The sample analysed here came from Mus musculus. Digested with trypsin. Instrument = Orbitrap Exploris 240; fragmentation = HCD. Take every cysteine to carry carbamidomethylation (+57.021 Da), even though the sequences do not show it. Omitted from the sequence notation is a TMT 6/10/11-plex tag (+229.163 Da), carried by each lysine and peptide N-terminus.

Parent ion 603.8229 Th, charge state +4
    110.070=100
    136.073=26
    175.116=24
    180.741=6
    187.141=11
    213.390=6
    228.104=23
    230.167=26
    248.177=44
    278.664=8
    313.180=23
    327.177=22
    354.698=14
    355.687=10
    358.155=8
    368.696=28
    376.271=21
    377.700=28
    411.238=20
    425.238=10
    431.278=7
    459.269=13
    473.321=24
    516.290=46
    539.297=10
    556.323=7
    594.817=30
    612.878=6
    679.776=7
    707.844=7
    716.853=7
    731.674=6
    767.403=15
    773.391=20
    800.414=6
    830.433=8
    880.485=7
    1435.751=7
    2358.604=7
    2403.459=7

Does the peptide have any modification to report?
No modifications to list.

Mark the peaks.
175.12 is y1 | 556.32 is y4 | 278.66 is y4 2+ | 594.82 is y9 2+ | 716.85 is y11 2+ | 773.39 is y12 2+ | 459.27 is b2 | 516.29 is b3 | 327.18 is b4 2+ | 377.70 is b5 2+ | 539.30 is y4-NH3 | 767.40 is y6-NH3 | 880.49 is y7-NH3 | 707.84 is y11-H2O 2+ | 368.70 is b5-H2O 2+ | 425.24 is b6-H2O 2+ | 431.28 is a2 | 358.16 is int. LED | 110.07 is H immonium | 136.07 is Y immonium | 230.17 is intact tag

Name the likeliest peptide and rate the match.
QTGHTLLEDYQIVERPQR [0.90]

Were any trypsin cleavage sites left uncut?
The peptide contains none.

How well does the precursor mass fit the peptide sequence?
Using the theoretical m/z of 603.8263, one obtains an error of -5.6 ppm.

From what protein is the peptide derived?
Spartin (Spart, Q8R1X6), residues 623 to 640.